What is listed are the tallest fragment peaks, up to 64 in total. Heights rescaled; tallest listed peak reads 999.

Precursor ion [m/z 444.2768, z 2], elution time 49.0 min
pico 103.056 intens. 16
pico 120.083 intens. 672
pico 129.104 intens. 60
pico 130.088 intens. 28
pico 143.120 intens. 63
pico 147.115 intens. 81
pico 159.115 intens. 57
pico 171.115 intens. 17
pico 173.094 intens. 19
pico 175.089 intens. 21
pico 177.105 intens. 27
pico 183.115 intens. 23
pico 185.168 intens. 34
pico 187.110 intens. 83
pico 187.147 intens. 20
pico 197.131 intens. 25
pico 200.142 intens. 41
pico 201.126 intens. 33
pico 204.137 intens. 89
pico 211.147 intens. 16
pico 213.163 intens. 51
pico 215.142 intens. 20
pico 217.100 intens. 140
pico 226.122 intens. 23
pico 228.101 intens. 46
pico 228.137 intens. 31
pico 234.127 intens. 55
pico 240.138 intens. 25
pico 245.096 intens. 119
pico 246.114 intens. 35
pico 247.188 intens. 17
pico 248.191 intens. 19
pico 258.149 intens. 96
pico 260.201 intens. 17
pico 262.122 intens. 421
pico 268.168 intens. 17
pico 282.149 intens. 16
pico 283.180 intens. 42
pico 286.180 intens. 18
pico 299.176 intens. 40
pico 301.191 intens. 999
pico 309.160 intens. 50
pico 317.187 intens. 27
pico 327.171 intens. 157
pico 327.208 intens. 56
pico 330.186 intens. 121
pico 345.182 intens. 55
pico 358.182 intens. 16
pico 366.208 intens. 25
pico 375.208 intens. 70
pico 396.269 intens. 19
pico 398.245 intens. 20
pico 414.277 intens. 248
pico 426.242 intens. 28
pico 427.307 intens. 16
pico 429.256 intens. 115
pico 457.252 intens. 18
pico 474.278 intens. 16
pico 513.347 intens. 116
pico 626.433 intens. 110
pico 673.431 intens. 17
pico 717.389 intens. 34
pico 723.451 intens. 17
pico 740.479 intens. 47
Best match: FNIVIPGK (99%)
Modified residues: none | Monoisotopic mass: 886.5276 Da | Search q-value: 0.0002 | Residues the ladder does not order: none
Marked peaks:
pico 103.056 intens. 16 = none
pico 120.083 intens. 672 = immonium F
pico 129.104 intens. 60 = y1-H2O
pico 130.088 intens. 28 = y1-NH3
pico 143.120 intens. 63 = none
pico 147.115 intens. 81 = y1
pico 159.115 intens. 57 = none
pico 171.115 intens. 17 = none
pico 173.094 intens. 19 = none
pico 175.089 intens. 21 = none
pico 177.105 intens. 27 = none
pico 183.115 intens. 23 = none
pico 185.168 intens. 34 = internal IV-CO
pico 187.110 intens. 83 = y2-NH3
pico 187.147 intens. 20 = none
pico 197.131 intens. 25 = none
pico 200.142 intens. 41 = internal NI-CO
pico 201.126 intens. 33 = none
pico 204.137 intens. 89 = y2
pico 211.147 intens. 16 = internal IP
pico 213.163 intens. 51 = internal IV
pico 215.142 intens. 20 = none
pico 217.100 intens. 140 = none
pico 226.122 intens. 23 = none
pico 228.101 intens. 46 = none
pico 228.137 intens. 31 = internal NI
pico 234.127 intens. 55 = a2
pico 240.138 intens. 25 = none
pico 245.096 intens. 119 = b2-NH3
pico 246.114 intens. 35 = none
pico 247.188 intens. 17 = none
pico 248.191 intens. 19 = none
pico 258.149 intens. 96 = none
pico 260.201 intens. 17 = none
pico 262.122 intens. 421 = b2
pico 268.168 intens. 17 = internal IPG
pico 282.149 intens. 16 = none
pico 283.180 intens. 42 = y3-H2O
pico 286.180 intens. 18 = none
pico 299.176 intens. 40 = none
pico 301.191 intens. 999 = y3
pico 309.160 intens. 50 = none
pico 317.187 intens. 27 = none
pico 327.171 intens. 157 = none
pico 327.208 intens. 56 = internal NIV
pico 330.186 intens. 121 = none
pico 345.182 intens. 55 = none
pico 358.182 intens. 16 = b3-NH3
pico 366.208 intens. 25 = none
pico 375.208 intens. 70 = b3
pico 396.269 intens. 19 = y4-H2O
pico 398.245 intens. 20 = none
pico 414.277 intens. 248 = y4
pico 426.242 intens. 28 = none
pico 427.307 intens. 16 = none
pico 429.256 intens. 115 = none
pico 457.252 intens. 18 = b4-NH3
pico 474.278 intens. 16 = b4
pico 513.347 intens. 116 = y5
pico 626.433 intens. 110 = y6
pico 673.431 intens. 17 = none
pico 717.389 intens. 34 = none
pico 723.451 intens. 17 = y7-NH3
pico 740.479 intens. 47 = y7

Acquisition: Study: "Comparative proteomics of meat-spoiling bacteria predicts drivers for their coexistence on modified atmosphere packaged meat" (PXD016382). Conditions of this sample: material: bacterial cells; medium: meat simulation medium; time: exponential growth phase. Enzyme used for proteolysis: trypsin. Spectra were acquired by HCD fragmentation; the instrument was Q Exactive HF-X.